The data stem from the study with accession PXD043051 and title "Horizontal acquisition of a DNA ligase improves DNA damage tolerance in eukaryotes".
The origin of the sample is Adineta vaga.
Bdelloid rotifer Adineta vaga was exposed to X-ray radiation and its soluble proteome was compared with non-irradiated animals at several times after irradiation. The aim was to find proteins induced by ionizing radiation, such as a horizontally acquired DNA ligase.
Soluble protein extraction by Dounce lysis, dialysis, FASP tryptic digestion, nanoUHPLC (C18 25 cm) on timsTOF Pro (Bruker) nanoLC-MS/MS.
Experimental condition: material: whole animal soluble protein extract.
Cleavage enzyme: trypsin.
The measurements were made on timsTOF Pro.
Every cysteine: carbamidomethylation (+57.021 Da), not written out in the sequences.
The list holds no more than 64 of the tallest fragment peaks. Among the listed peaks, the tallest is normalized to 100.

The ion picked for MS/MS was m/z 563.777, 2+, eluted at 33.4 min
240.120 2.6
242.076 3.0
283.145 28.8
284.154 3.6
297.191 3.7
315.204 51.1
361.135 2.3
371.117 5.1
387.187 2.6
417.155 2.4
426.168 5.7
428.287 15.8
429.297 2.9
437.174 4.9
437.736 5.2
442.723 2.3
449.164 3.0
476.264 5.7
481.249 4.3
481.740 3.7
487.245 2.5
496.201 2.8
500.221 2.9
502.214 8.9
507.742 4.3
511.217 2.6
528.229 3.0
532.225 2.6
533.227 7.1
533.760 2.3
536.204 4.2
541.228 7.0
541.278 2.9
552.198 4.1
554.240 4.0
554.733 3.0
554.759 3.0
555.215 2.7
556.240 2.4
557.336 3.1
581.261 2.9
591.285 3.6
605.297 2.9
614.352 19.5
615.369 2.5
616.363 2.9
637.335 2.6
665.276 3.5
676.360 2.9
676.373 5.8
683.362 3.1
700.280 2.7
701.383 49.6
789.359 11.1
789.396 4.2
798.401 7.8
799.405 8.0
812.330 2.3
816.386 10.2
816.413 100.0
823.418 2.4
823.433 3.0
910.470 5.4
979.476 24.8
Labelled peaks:
283.145	a2
297.191	y3-18
315.204	y3
387.187	internal SGEL
426.168	b3
428.287	y4
557.336	y5
614.352	y6
701.383	y7
798.401	y8-18
799.405	y8-18 iso1
816.413	y8
979.476	y9
Candidate sequences: {"FYDSGELPAK": "very high, 99%"}
Mods: none
Elemental formula: C52H75N11O17
Explained intensity: 62%
Precursor neutral mass: 1125.539 Da